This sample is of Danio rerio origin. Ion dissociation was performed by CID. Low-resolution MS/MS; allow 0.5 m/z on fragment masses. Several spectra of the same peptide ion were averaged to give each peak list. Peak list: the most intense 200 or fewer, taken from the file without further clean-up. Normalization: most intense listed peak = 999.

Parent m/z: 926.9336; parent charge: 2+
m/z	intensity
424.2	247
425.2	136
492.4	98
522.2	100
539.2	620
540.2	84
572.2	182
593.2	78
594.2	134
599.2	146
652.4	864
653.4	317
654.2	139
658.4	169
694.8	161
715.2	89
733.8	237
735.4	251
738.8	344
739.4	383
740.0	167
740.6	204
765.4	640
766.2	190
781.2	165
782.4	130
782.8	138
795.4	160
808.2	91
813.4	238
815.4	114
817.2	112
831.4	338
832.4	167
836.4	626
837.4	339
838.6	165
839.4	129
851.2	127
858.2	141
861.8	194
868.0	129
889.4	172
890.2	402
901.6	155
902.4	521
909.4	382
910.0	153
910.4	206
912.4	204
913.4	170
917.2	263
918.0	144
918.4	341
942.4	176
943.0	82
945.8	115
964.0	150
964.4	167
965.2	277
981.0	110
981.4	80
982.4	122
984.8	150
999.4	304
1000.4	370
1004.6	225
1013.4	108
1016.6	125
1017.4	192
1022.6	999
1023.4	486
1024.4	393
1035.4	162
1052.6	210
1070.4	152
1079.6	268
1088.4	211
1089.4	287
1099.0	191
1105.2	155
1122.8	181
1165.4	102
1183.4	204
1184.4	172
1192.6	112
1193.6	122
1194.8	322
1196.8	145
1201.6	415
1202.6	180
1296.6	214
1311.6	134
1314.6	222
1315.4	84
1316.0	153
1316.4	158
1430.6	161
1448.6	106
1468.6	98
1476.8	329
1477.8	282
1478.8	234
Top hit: SDSSPEEVWAILDNYK
How sure: firm, 99%
Mods: none
Elemental formula: C82H121N19O30
Organism: Danio rerio
Marked peaks:
y3: 424.2
y4: 539.2
y4 M+1: 540.2
y5: 652.4
y5 M+1: 653.4
y12^2+: 738.8
y6: 765.4
b8-H2O: 813.4
b8: 831.4
b8 M+1: 832.4
y7: 836.4
y7 M+1: 837.4
y8-H2O: 1004.6
b9: 1017.4
y8: 1022.6
y8 M+1: 1023.4
b11: 1201.6
b11 M+1: 1202.6
b12: 1314.6
b12 M+1: 1315.4
y12: 1476.8
y12 M+1: 1477.8